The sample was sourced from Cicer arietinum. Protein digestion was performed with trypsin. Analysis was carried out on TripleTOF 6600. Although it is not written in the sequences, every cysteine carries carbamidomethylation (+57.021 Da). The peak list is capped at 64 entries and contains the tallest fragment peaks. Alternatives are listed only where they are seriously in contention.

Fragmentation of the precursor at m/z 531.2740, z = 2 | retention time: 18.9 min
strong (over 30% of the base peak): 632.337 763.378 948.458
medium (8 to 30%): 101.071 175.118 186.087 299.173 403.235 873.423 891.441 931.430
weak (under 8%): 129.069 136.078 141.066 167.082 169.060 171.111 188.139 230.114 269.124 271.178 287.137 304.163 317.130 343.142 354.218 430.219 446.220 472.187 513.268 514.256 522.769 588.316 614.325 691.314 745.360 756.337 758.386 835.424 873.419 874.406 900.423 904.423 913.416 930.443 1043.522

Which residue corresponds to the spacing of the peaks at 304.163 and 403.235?
The step is 99.072; valine (V) has residue mass 99.068 and matches it.

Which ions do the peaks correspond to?
175.12: y1 +R
304.16: y2 +E
403.24: y3 +V
632.34: y5 +TQ
763.38: y6 +M
891.44: y7 +Q
446.22: y7^2+
948.46: y8 +G
171.11: b2 +IG
299.17: b3 +Q
430.22: b4 +M
758.39: b7 +TQV
287.14: y2-17
513.27: y4-18
514.26: y4-17
614.33: y5-18
745.36: y6-18
873.42: y7-18
874.41: y7-17
930.44: y8-18
931.43: y8-17
271.18: a3
522.77: precursor-17^2+
186.09: internal GQ
230.11: internal TQ
317.13: internal GQM
101.07: imm Q

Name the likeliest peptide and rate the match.
IGQMTQVER (secure, 99%)

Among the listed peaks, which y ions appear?
y1, y2, y3, y5, y6, y7 and y8.